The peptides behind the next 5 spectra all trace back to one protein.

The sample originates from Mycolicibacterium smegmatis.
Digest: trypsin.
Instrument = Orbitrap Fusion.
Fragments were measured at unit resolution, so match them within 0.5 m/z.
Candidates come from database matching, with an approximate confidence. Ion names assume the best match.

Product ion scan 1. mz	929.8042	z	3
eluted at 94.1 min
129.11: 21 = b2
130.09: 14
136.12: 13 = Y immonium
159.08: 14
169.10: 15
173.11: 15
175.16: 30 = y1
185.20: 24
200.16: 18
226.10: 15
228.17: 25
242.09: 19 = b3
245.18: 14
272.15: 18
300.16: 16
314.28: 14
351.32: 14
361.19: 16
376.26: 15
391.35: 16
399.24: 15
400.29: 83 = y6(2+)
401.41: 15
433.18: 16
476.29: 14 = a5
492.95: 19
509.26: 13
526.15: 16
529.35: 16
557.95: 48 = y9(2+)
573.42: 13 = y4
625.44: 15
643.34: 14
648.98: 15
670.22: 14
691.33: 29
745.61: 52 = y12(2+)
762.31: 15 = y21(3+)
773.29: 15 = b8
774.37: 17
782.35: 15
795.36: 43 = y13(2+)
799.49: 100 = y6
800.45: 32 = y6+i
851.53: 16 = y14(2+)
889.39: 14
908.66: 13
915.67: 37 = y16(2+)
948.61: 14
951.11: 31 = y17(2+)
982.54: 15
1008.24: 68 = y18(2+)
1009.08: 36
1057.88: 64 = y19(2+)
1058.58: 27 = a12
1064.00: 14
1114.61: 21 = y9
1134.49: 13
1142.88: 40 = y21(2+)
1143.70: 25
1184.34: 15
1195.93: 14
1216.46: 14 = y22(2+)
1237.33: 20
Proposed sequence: AGLDM(ox)GIVNAGALVPYDSIDPELRER (0.99)

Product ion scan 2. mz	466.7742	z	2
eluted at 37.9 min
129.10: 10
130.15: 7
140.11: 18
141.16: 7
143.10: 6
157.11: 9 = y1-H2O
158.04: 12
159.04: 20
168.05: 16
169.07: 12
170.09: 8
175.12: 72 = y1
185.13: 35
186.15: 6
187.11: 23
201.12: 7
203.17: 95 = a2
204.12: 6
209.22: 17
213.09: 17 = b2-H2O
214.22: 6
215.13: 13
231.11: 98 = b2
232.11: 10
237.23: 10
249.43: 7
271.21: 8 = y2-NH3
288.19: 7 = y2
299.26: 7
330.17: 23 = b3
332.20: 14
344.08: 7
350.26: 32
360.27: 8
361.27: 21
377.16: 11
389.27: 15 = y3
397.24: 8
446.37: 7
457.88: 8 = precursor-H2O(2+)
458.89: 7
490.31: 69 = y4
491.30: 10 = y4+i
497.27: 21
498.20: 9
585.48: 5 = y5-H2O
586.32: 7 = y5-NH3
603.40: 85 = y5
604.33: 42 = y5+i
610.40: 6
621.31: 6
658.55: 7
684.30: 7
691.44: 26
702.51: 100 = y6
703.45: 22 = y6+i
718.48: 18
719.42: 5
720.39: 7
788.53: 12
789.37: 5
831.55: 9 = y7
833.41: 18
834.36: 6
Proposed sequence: TEVLTTLR (0.99)

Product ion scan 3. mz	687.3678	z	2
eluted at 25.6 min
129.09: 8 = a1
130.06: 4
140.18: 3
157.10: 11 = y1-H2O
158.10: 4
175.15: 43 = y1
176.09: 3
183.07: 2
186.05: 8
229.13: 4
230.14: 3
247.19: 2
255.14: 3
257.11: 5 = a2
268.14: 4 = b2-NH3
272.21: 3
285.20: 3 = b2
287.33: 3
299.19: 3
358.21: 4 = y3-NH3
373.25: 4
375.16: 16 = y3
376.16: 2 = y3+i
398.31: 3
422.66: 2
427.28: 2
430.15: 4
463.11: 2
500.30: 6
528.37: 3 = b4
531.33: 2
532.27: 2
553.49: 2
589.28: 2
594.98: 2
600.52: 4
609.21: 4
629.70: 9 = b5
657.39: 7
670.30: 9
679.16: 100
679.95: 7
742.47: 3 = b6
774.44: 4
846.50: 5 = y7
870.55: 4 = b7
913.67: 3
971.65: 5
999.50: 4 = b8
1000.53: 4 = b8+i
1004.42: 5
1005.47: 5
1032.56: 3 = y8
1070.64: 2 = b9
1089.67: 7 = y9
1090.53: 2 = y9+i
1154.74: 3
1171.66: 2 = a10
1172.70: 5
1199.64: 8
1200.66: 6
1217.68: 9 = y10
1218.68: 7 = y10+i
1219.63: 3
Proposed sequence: RKGWTLQEAER (0.99)

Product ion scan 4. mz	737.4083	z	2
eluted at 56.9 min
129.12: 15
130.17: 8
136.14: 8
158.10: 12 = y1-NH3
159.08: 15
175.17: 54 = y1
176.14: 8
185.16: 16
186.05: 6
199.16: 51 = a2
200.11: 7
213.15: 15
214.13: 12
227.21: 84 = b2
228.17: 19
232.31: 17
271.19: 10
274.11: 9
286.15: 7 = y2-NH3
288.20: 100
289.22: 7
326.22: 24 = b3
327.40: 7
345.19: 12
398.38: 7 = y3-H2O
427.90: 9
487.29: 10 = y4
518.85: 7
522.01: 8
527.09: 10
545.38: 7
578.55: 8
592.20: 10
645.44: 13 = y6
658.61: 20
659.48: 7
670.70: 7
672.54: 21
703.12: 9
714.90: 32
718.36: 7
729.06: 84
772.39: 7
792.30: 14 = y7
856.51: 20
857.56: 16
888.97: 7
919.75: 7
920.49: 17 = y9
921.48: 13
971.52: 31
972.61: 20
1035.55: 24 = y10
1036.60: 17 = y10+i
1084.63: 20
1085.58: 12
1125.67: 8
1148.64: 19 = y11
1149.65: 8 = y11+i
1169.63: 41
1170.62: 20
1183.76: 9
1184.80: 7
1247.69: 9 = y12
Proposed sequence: ILVIDGAM(ox)GTAIQR (0.99)

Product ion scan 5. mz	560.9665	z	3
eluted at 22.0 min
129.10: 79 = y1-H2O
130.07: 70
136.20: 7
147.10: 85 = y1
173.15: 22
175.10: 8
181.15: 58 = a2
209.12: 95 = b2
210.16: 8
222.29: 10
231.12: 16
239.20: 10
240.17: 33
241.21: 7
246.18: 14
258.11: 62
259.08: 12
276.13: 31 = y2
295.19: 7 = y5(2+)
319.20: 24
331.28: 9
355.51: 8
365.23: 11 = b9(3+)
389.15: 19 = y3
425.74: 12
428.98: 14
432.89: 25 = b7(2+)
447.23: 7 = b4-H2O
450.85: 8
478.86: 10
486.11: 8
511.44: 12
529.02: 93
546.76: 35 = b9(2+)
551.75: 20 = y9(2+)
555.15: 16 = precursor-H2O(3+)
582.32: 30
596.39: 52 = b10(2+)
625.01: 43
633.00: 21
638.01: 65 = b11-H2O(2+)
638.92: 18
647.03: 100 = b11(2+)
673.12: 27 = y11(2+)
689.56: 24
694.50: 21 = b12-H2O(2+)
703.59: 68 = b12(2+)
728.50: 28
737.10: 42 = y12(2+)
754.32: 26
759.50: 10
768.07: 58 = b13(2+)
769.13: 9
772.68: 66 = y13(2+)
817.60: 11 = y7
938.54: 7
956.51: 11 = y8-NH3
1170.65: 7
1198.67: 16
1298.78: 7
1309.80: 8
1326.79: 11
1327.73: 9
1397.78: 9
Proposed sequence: HAQKNERPMVTLEK (0.99)

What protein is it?
Methionine synthase (metH, A0QZX6).

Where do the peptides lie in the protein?
ILVIDGAMGTAIQR (29-42), AGLDMGIVNAGALVPYDSIDPELRER (601-626), HAQKNERPMVTLEK (910-923), TEVLTTLR (1037-1044), RKGWTLQEAER (1224-1234).

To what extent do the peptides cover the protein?
73 of 1246 amino acid residues (6%).